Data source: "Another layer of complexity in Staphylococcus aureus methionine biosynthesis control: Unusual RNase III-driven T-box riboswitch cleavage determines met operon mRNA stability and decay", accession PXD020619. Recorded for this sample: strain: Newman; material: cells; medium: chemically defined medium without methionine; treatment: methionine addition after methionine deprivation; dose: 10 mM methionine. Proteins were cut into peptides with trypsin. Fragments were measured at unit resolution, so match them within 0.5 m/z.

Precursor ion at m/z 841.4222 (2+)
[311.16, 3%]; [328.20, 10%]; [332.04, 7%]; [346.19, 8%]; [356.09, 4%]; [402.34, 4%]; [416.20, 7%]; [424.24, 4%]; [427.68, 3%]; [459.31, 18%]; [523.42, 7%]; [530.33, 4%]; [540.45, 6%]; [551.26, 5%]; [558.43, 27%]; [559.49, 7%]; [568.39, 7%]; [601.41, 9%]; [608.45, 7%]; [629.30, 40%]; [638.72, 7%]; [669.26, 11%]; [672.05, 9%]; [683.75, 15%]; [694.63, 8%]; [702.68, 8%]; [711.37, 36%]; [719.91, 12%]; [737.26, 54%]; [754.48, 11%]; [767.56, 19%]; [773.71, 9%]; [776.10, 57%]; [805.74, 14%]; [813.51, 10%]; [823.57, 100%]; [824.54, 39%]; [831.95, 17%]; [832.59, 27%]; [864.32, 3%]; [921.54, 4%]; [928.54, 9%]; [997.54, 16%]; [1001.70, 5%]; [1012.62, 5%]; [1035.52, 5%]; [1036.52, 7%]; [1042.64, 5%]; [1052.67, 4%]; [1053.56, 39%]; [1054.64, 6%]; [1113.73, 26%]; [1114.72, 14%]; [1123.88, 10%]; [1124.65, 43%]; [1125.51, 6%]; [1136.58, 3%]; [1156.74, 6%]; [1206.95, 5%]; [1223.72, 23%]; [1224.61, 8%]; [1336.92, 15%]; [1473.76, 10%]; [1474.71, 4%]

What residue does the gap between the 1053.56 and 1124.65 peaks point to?
The distance between the peaks is 71.09, which fits the residue mass of alanine (A), 71.04.

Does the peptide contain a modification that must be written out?
Yes. To report: a heavy SILAC label on K12.

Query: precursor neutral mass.
(m/z − 1.00728) × 2 = 1680.830 Da.

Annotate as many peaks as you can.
[(776.10, "b14^2+"), (737.26, "y13^2+"), (1124.65, "y10"), (629.30, "b6"), (1053.56, "y9"), (711.37, "b13^2+"), (832.59, "p-H2O^2+"), (558.43, "b5"), (1223.72, "y11"), (459.31, "b4"), (1336.92, "y12"), (754.48, "y6"), (669.26, "y12^2+"), (328.20, "b3-H2O"), (813.51, "b8"), (1473.76, "y13"), (601.41, "a6"), (928.54, "b9"), (346.19, "b3"), (1224.61, "y11 iso1"), (559.49, "b5 iso1"), (1036.52, "y9-NH3"), (1054.64, "y9 iso1"), (540.45, "b5-H2O"), (1156.74, "b11"), (1125.51, "y10 iso1"), (1035.52, "y9-H2O"), (1042.64, "b10"), (530.33, "a5"), (1474.71, "y13 iso1")]

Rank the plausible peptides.
AHHIVAPSDNNK[+8.0142]EEL
Match confidence: almost certain

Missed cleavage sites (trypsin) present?
No missed cleavages.